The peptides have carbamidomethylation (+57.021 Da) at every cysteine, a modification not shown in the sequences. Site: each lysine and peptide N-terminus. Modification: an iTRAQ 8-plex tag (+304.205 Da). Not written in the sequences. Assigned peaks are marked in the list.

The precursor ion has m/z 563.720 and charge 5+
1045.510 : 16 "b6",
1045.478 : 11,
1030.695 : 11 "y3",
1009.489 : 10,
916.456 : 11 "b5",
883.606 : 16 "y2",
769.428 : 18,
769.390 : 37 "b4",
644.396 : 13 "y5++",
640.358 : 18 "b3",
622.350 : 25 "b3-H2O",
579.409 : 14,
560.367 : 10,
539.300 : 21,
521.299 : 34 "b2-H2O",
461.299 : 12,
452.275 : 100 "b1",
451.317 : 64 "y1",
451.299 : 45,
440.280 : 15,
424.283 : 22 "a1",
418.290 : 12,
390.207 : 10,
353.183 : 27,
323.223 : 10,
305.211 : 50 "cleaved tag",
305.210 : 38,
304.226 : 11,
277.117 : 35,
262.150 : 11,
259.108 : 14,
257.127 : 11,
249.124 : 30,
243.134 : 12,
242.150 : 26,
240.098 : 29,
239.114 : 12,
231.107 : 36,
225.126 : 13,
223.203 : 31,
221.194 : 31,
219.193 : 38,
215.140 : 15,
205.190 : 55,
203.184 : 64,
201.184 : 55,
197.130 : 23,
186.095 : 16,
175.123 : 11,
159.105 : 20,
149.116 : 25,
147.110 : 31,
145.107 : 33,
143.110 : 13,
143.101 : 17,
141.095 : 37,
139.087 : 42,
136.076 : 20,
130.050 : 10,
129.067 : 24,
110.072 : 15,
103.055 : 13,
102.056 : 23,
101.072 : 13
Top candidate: FSTEFELQQLEQFKK
ID confidence: confident
Modifications: only the fixed ones; Monoisotopic mass: 2813.5732 Da; Intensity explained: 26%; Source protein: Aminopeptidase N (ANPEP, P79171); Position in protein: 910-924; Taxon: Felis catus; Precursor neutral mass: 2813.564 Da

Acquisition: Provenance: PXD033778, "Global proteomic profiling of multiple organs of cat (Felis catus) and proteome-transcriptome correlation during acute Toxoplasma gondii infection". The sample analysed here came from Felis catus. Sample conditions: time: 7 days post-infection. Cleavage enzyme: trypsin. The mass spectrometer used for acquisition was TripleTOF 5600.